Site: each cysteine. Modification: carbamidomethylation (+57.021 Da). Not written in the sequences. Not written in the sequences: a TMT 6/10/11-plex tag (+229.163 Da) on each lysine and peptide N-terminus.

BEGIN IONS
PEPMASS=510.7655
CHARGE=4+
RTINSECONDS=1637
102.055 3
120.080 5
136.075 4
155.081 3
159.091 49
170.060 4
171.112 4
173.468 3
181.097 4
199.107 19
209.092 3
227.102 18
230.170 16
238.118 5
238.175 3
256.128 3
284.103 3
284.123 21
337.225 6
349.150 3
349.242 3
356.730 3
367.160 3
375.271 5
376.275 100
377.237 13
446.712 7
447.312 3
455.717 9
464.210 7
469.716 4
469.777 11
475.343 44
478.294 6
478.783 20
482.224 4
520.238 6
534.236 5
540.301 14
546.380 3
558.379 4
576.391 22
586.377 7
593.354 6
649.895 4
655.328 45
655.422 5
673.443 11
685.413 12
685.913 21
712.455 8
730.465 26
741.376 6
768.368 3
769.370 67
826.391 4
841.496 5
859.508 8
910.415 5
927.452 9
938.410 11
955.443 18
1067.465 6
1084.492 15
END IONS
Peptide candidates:
1. FYDNWEPEGPTVK	very high
Modifications: only the fixed ones
Elemental formula: C90[13C]8H140N18[15N]2O27
Precursor error: -3.8 ppm
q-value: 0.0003
From protein: 4-aminobutyrate aminotransferase (CTHT_0025770, G0S677)
Location: 43-55
Protein's organism: Chaetomium thermophilum
Observed mass: 2039.033 Da
Order not fixed by the main ion series: none
What each peak is: 102.055 is E immonium | 120.080 is F immonium | 136.075 is Y immonium | 155.081 is int. GP | 159.091 is W immonium | 171.112 is int. PT-CO | 181.097 is int. PT-H2O | 199.107 is int. PT | 209.092 is int. EP-H2O | 227.102 is int. EP | 230.170 is intact tag | 238.118 is int. GPT-H2O | 238.175 is y2^2 | 256.128 is int. GPT | 284.123 is int. PEG | 337.225 is y4^2 | 349.242 is a1 | 356.730 is y5-H2O^2 | 376.275 is y1 | 377.237 is b1 | 469.777 is y7-H2O^2 | 475.343 is y2 | 478.783 is y7^2 | 482.224 is int. PEGPT | 540.301 is b2 | 558.379 is y3-H2O | 576.391 is y3 | 655.328 is b3 | 673.443 is y4 | 712.455 is y5-H2O | 730.465 is y5 | 741.376 is a4 | 769.370 is b4 | 841.496 is y6-H2O | 859.508 is y6 | 927.452 is a5 | 955.443 is b5 | 1067.465 is b6-NH3 | 1084.492 is b6

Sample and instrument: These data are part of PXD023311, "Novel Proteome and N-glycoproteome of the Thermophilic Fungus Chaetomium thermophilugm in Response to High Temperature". The analysed material came from Thermochaetoides thermophila. Experimental condition: strain: CGMCC 3.17990; material: mycelium; medium: CCM medium; time: 3 days growth; temperature: 30, 50 and 55 °C mixed in one TMT set; fraction: 13. Enzyme used for proteolysis: trypsin. MS2 spectra: HCD, acquired on Q Exactive Plus.